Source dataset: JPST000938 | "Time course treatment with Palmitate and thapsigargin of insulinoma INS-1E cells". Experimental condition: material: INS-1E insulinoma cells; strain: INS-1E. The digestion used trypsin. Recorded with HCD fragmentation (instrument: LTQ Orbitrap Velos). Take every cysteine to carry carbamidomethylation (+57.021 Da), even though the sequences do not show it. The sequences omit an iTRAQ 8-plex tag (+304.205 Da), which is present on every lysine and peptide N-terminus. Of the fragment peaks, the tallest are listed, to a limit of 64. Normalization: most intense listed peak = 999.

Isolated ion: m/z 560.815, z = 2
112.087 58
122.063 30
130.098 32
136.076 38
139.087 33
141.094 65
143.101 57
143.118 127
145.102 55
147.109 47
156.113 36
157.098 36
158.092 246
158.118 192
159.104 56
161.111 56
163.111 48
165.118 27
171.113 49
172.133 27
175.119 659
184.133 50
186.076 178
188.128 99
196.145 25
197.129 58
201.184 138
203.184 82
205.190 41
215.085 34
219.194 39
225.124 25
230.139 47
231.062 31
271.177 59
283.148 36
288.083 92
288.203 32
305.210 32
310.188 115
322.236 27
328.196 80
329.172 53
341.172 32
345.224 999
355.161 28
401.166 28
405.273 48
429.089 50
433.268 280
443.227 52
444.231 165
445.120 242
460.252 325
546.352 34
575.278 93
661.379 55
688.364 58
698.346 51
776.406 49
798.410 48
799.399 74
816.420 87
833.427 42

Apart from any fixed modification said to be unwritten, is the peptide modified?
No modifications to list.

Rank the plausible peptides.
QLDDGLR
Confidence: 99%

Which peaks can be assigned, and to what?
- y1, 175.119
- y2, 288.203
- y3, 345.224
- y4, 460.252
- y5, 575.278
- y6, 688.364
- b1, 433.268
- b2, 546.352
- b3, 661.379
- b4, 776.406
- b5, 833.427
- y1-NH3, 158.092
- y2-NH3, 271.177
- y3-NH3, 328.196
- y4-NH3, 443.227
- a1, 405.273
- int(GL-CO), 143.118
- int(GL), 171.113
- int(DD), 231.062
- int(DDG), 288.083
- int(LDDG), 401.166
- R-NH3 immonium, 112.087
- cleaved tag, 305.210

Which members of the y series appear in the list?
y1, y2, y3, y4, y5 and y6.

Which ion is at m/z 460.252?
The signal at m/z 460.252 corresponds to y4, namely the last 4 residues (DGLR), charge 1+.